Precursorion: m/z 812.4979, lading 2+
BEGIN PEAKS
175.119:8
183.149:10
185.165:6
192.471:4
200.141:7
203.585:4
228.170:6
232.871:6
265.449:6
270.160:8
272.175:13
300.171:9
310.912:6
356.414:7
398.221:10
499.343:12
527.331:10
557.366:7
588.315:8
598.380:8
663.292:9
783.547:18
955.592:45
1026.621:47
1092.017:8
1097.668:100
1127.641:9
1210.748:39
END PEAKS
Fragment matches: {"y1": 175.119, "y5": 557.366, "y7": 783.547, "y9": 955.592, "y10": 1026.621, "y11": 1097.668, "y12": 1210.748, "b2": 228.170, "b4": 527.331, "b5": 598.380, "int WI-CO": 272.175, "int WI": 300.171}
Candidate sequences:
- KVWIAAGDIILVGLR | 0.99
Mods: none
Molecular formula: C77H130N20O18
Error: -3.7 ppm
Bonds covered: 8 of 14
Precursor neutral mass: 1622.981 Da

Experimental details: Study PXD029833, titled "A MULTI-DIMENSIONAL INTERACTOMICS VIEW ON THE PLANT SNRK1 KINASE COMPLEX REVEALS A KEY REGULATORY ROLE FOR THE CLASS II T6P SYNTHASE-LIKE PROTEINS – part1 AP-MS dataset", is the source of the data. Biological source: Arabidopsis thaliana. The digest was prepared with trypsin.